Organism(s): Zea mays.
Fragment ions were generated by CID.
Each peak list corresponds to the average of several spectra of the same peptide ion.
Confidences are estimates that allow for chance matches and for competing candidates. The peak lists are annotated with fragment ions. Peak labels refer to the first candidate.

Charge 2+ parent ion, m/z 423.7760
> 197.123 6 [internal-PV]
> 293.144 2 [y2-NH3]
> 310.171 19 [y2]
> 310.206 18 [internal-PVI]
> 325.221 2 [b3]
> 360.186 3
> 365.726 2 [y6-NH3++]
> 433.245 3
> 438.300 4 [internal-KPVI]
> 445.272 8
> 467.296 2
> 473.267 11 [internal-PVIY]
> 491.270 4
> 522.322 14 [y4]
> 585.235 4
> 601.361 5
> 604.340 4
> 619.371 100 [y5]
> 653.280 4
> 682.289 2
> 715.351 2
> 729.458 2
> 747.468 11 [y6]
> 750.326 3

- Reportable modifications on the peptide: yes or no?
  No, none to report.

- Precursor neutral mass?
  Computed: 845.537 Da. Method: (m/z − 1.00728) × 2.

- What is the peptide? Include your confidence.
  VKPVIYK, 99%

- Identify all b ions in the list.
  b3.